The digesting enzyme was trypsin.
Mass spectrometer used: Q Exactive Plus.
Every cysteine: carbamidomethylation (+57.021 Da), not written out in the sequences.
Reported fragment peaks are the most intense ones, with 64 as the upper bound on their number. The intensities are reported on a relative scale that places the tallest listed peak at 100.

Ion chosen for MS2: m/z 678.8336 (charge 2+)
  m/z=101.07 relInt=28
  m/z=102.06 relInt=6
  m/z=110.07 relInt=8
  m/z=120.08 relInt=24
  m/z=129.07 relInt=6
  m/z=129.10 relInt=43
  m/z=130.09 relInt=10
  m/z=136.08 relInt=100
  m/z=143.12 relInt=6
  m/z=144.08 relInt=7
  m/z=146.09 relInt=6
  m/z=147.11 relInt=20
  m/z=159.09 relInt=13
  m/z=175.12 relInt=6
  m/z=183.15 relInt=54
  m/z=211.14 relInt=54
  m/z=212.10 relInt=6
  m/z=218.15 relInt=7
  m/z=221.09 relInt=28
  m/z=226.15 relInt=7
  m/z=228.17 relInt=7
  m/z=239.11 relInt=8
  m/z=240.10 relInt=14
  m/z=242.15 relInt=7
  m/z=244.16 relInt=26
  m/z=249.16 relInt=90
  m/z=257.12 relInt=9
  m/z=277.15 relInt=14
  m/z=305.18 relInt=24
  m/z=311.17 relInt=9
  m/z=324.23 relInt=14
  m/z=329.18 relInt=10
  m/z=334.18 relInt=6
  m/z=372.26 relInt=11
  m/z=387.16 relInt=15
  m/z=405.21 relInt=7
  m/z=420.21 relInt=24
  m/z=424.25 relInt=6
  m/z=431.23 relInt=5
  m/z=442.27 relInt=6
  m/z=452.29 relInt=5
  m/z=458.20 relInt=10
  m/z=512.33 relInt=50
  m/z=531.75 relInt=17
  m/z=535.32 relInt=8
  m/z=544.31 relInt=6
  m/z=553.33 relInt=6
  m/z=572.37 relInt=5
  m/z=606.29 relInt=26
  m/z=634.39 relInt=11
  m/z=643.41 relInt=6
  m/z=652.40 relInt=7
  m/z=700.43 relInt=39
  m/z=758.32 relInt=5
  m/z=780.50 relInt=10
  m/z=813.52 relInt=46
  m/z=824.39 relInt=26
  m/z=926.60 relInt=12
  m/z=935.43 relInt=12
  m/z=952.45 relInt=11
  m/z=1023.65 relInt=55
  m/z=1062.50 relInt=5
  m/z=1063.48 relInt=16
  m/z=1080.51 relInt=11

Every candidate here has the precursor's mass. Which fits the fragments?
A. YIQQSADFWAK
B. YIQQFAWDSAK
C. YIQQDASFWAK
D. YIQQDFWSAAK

YIQQFAWDSAK, labeled B.

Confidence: confident
Fragment ions:
ion	m/z
immonium Q	101.07
immonium F	120.08
y(1)-H2O	129.10
y(1)-NH3	130.09
immonium Y	136.08
y(1)	147.11
immonium W	159.09
y(2)	218.15
a(2)	249.16
b(2)	277.15
y(3)	305.18
b(3)	405.21
y(4)	420.21
y(9)-H2O(2+)	531.75
y(5)	606.29
y(7)	824.39
y(8)-NH3	935.43
y(8)	952.45
y(9)-H2O	1062.50
y(9)-NH3	1063.48
y(9)	1080.51
Probably mixed in: YGIPLLGATVKPK (2+, m/z 678.92): b(2) 221.09, y(2) 244.16, b(3) 334.18, y(3) 372.26, b(4) 431.23, b(5) 544.31, y(5) 572.37, y(6) 643.41, y(7) 700.43, y(8) 813.52, y(9) 926.60, y(10) 1023.65